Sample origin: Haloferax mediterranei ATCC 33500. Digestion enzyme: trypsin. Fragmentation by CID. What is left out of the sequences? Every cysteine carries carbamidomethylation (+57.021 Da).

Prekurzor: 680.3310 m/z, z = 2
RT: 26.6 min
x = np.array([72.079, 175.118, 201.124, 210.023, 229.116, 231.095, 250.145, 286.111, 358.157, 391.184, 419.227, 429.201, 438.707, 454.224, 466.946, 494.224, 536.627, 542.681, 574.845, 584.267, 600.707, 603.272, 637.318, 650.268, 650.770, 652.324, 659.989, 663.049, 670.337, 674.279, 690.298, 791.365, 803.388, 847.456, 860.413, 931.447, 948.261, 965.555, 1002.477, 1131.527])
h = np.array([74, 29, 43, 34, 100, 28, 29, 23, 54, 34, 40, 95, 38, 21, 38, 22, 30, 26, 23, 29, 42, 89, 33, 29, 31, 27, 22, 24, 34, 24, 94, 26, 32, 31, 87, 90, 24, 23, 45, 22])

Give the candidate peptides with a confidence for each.
VEEAAGISPDESR
Assignment confidence: fairly confident, 90%

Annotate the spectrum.
immonium V: 72.079
y1+: 175.118
a2+: 201.124
b2+: 229.116
b3+: 358.157
b4+: 429.201
y5+: 603.272
b7-H2O+: 652.324
b7+: 670.337
y6+: 690.298
y7+: 803.388
y8+: 860.413
y9+: 931.447
y10+: 1002.477
y11+: 1131.527

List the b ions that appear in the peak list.
b2, b3, b4 and b7.

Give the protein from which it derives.
Gas vesicle protein J (gvpJ, Q02235), residues 71 to 83.

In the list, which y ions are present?
y1, y5, y6, y7, y8, y9, y10 and y11.

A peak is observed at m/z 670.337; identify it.
m/z: 670.337 | Ion: b7+ | Description: the first 7 residues (VEEAAGI), charge 1+